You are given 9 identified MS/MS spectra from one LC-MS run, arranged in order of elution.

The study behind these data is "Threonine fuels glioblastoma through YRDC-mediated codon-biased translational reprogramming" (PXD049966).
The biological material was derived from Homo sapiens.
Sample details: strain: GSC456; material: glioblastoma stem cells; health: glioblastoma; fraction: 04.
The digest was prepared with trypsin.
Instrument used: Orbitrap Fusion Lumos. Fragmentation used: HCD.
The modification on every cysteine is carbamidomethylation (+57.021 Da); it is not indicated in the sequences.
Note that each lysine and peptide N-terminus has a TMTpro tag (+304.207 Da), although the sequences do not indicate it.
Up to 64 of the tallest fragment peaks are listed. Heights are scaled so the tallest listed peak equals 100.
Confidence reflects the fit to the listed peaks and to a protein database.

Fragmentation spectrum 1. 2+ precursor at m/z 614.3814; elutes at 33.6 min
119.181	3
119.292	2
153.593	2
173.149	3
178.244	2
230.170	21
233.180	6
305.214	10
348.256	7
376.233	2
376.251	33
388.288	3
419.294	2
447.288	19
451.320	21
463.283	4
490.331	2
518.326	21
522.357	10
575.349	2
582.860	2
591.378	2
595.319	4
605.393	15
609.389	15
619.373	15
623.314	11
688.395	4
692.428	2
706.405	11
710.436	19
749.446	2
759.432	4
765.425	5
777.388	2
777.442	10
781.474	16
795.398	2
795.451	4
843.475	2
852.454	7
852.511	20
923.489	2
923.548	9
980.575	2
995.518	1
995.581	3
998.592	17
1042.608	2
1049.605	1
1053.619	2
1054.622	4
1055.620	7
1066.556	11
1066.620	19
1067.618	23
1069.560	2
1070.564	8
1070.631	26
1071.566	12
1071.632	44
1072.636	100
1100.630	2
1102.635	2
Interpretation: AAATSAK - firm, 99%
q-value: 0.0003
Protein: Nucleolin (NCL, P19338)
Protein positions: 56-62
Organism: Homo sapiens
Identified fragments:
305.214	cleaved tag
348.256	a1
376.251	b1
419.294	a2
447.288	b2
451.320	y1
490.331	a3
518.326	b3
522.357	y2
591.378	y3-H2O
609.389	y3
619.373	b4
688.395	b5-H2O
692.428	y4-H2O
706.405	b5
710.436	y4
749.446	a6
759.432	b6-H2O
777.442	b6
781.474	y5
852.511	y6

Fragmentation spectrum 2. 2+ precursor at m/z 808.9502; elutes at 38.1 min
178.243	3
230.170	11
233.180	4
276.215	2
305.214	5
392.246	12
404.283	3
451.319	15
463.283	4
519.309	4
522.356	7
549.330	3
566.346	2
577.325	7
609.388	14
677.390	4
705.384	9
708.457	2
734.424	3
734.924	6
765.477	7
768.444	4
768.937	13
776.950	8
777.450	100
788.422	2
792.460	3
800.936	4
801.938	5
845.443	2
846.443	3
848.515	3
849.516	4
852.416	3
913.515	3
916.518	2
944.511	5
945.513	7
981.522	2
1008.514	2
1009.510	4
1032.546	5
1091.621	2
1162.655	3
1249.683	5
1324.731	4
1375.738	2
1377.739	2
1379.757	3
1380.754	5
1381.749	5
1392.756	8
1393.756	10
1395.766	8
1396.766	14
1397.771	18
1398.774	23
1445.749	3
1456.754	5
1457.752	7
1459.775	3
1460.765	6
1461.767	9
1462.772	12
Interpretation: SANQM(ox)GVSAK - firm, 99%
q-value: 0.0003
Protein: Mediator of RNA polymerase II transcription subunit 27 (MED27, Q6P2C8)
Protein positions: 136-145
Organism: Homo sapiens
Identified fragments:
305.214	cleaved tag
392.246	b1
451.319	y1
463.283	b2
522.356	y2
549.330	a3
577.325	b3
609.388	y3
677.390	a4
705.384	b4
708.457	y4
765.477	y5
776.950	p-CH4SO²⁺
788.422	b5-CH4SO
845.443	b6-CH4SO
848.515	y6-CH4SO
852.416	b5
944.511	b7-CH4SO
1008.514	b7

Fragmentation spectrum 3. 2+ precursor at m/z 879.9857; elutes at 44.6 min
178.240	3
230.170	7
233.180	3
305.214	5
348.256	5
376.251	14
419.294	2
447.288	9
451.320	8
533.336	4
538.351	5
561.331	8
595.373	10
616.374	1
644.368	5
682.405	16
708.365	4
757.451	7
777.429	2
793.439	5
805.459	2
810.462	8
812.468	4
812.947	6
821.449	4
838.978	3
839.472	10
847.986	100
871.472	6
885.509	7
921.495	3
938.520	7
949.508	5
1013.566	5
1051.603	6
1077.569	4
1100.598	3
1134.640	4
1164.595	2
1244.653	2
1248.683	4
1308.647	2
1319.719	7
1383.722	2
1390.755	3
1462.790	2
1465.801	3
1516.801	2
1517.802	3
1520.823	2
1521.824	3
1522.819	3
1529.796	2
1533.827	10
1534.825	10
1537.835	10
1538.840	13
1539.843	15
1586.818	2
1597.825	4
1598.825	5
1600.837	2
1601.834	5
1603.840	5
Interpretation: AANM(ox)LQQSGSK - firm, 99%
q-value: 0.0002
Protein: ATP-dependent DNA helicase Q1 (RECQL, P46063)
Protein positions: 627-637
Organism: Homo sapiens
Identified fragments:
305.214	cleaved tag
348.256	a1
376.251	b1
419.294	a2
447.288	b2
451.320	y1
533.336	a3
538.351	y2
561.331	b3
595.373	y3
644.368	b4-CH4SO
682.405	y4
708.365	b4
757.451	b5-CH4SO
793.439	y5-NH3
810.462	y5
821.449	b5
847.986	p-CH4SO²⁺
871.472	p-NH3²⁺
885.509	b6-CH4SO
921.495	y6-NH3
938.520	y6
949.508	b6
1013.566	b7-CH4SO
1051.603	y7
1077.569	b7
1100.598	b8-CH4SO
1134.640	y8-CH4SO
1164.595	b8
1244.653	b10-CH4SO
1248.683	y9-CH4SO
1308.647	b10
1319.719	y10-CH4SO
1383.722	y10

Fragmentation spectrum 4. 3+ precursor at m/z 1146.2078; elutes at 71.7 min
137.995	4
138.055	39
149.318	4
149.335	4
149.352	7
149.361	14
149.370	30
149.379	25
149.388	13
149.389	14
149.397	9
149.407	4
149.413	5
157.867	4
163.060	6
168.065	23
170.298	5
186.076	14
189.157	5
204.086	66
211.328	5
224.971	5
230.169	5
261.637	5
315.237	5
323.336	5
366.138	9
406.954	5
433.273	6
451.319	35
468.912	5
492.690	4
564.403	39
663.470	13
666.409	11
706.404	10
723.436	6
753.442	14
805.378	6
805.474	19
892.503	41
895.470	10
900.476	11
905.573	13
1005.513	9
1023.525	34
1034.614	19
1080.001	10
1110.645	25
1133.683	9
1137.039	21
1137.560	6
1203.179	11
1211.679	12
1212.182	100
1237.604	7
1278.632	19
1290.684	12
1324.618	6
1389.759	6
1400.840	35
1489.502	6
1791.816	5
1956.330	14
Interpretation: QVSSVSPCEPGTSGFNSSSSSYM(ox)SSQK - good, 90%
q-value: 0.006
Protein: DNA polymerase iota (POLI, Q9UNA4)
Protein positions: 593-619
Organism: Homo sapiens
Identified fragments:
433.273	b1
451.319	y1
666.409	y3
706.404	b4
753.442	y4
805.474	b5
892.503	b6
900.476	y5
1080.001	y18²⁺
1237.604	y8
1278.632	b9

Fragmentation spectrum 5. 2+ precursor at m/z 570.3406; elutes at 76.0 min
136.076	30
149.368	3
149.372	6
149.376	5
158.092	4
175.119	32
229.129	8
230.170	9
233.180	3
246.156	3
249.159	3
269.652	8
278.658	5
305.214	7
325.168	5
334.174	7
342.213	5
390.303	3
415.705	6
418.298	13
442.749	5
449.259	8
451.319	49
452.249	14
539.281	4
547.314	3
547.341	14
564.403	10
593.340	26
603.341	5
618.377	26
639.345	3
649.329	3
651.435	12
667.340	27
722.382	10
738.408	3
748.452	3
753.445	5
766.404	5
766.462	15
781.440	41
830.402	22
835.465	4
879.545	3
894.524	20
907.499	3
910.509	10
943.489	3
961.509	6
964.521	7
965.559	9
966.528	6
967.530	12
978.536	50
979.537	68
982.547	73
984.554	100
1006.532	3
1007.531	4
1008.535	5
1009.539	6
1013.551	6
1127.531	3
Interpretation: LEAYLAR - firm, 99%
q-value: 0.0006
Protein: Nestin (NES, P48681)
Protein positions: 19-25
Organism: Homo sapiens
Identified fragments:
136.076	immonium Y
158.092	y1-NH3
175.119	y1
229.129	y2-NH3
246.156	y2
305.214	cleaved tag
342.213	y3-NH3
390.303	a1
418.298	b1
547.341	b2
593.340	y5
618.377	b3
722.382	y6
753.445	a4
781.440	b4
894.524	b5
965.559	b6

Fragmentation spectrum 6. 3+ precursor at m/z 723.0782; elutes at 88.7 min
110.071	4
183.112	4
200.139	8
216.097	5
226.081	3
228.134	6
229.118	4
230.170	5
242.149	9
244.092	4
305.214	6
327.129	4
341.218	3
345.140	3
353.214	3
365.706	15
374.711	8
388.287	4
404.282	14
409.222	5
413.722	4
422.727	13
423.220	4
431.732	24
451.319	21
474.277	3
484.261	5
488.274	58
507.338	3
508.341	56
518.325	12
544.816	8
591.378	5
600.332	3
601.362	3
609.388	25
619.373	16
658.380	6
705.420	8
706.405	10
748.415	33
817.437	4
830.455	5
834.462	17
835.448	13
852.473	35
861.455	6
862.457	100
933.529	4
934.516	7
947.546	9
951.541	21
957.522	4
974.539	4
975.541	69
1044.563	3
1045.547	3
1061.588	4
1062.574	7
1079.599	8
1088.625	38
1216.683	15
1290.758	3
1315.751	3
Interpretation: VNTENLLQVENTGK - firm, 99%
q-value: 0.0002
Protein: Phenazine biosynthesis-like domain-containing protein (PBLD, P30039)
Protein positions: 179-192
Organism: Homo sapiens
Identified fragments:
200.139	int NL-CO
216.097	int NT
226.081	int EN-H2O
228.134	int NL
229.118	int VE
242.149	int LQ
244.092	int EN
305.214	cleaved tag
327.129	int NTE-H2O
341.218	int NLL
345.140	int NTE
353.214	y4-H2O²⁺
404.282	b1
451.319	y1
508.341	y2
518.325	b2
591.378	a3
601.362	b3-H2O
609.388	y3
619.373	b3
705.420	y4-H2O
706.405	y4-NH3
748.415	b4
834.462	y5-H2O
835.448	y5-NH3
852.473	y5
862.457	b5
933.529	y6-H2O
934.516	y6-NH3
947.546	a6
951.541	y6
957.522	b6-H2O
975.541	b6
1061.588	y7-H2O
1062.574	y7-NH3
1079.599	y7
1088.625	b7
1216.683	b8
1315.751	b9

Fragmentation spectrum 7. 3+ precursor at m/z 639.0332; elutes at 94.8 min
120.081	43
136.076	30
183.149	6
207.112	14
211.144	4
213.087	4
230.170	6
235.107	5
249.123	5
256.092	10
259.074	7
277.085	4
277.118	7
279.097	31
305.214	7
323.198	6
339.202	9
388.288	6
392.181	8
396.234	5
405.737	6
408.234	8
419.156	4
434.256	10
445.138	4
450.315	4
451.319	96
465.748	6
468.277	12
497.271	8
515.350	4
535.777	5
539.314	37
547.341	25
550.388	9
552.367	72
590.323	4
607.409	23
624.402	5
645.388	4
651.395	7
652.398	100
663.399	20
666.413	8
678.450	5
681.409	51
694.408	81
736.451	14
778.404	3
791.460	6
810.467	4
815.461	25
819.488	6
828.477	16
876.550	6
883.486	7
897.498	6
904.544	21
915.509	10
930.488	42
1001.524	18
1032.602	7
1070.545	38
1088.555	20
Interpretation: ELFPIQM(ox)EGVK - firm, 99%
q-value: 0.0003
Protein: Mitochondrial import receptor subunit TOM40 homolog (TOMM40, O96008)
Protein positions: 92-102
Organism: Homo sapiens
Identified fragments:
120.081	immonium F
305.214	cleaved tag
339.202	int PIQ
434.256	b1
451.319	y1
497.271	y6-H2O²⁺
547.341	b2
550.388	y2
607.409	y3
666.413	a3
694.408	b3
736.451	y4
791.460	b4
819.488	y5-CH4SO
876.550	a5
883.486	y5
904.544	b5
1032.602	b6

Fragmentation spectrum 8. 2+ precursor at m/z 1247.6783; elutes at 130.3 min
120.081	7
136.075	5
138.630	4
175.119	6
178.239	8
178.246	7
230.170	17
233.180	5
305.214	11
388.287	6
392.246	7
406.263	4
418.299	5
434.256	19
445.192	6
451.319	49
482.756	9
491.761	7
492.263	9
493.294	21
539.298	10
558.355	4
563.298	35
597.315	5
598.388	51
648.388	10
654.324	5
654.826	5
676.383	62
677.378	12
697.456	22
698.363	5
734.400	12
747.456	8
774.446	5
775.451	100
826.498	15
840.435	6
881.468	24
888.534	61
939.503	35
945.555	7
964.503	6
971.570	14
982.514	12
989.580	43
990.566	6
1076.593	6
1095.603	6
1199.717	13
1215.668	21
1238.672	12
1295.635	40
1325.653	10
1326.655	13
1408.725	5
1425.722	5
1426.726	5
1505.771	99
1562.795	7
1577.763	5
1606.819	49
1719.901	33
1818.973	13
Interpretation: EELVITPLPSGDVAATFQFR - firm, 99%
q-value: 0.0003
Protein: GPI-anchor transamidase component PIGT (PIGT, Q969N2)
Protein positions: 32-51
Organism: Homo sapiens
Identified fragments:
120.081	immonium F
175.119	y1
305.214	cleaved tag
406.263	a1
434.256	b1
563.298	b2
597.315	y4
648.388	a3
676.383	b3
698.363	y5
747.456	a4
775.451	b4
840.435	y7
888.534	b5
939.503	y8
971.570	b6-H2O
989.580	b6
1199.717	b8
1238.672	p-H2O²⁺
1295.635	y12
1408.725	y13
1505.771	y14
1606.819	y15
1719.901	y16
1818.973	y17

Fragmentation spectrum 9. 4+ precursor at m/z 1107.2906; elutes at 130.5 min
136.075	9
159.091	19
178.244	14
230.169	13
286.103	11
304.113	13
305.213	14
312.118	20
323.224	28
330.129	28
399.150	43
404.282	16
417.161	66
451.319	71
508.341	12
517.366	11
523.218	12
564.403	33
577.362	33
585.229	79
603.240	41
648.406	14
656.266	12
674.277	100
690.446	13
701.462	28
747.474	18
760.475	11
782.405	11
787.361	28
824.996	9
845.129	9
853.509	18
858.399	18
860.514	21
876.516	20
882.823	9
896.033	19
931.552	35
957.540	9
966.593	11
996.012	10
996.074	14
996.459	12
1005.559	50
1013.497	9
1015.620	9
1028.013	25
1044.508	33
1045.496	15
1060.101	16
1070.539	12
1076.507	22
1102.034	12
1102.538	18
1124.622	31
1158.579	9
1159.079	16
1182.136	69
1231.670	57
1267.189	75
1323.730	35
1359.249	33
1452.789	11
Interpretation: VLMVEEPSM(ox)NLEWLYGCPPPYHTFEEPVYM(ox)K - good, 90%
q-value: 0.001
Protein: Cytochrome c oxidase subunit 1 (MT-CO1, P00395)
Protein positions: 482-512
Organism: Homo sapiens
Identified fragments:
136.075	immonium Y
159.091	immonium W
305.213	cleaved tag
404.282	b1
451.319	y1
517.366	b2
648.406	b3
747.474	b4
876.516	b5
957.540	y5
996.012	y14-CH4SO²⁺
1005.559	b6
1028.013	y14²⁺